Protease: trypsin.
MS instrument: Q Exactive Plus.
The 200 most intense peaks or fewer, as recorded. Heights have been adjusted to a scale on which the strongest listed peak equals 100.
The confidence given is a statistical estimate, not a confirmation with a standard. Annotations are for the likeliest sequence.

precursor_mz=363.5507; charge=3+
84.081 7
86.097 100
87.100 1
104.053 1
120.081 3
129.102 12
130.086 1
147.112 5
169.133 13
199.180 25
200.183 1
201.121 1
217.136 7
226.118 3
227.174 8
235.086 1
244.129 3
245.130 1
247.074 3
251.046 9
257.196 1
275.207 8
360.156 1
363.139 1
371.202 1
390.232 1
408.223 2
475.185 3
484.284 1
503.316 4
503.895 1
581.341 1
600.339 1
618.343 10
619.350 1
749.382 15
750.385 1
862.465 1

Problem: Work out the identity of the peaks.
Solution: immonium L/I at 86.097 | a2 at 199.180 | y6 at 749.382 | y1-H2O at 129.102 | y5 at 618.343 | y2 at 275.207 | b2 at 227.174 | internal LM-CO at 217.136 | immonium K-NH3 at 84.081 | y1 at 147.112 | y4 at 503.316 | internal N[Deamidated]K at 244.129 | internal MDLN[Deamidated] at 475.185 | internal MD at 247.074 | immonium L/I M+1 at 87.100 | y7 at 862.465 | immonium M at 104.053 | y1-NH3 at 130.086 | internal LMD at 360.156 | y5 M+1 at 619.350 | internal LM at 245.130 | y3 at 390.232 | y2-H2O at 257.196 | y6 M+1 at 750.385 | a2 M+1 at 200.183

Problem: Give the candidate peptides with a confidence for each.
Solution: ILLMDLN[Deamidated]KK - 99%

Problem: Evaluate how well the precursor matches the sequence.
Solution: Against the calculated m/z of 363.5510, the error is -0.8 ppm.

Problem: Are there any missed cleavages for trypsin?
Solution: 1, located after K8.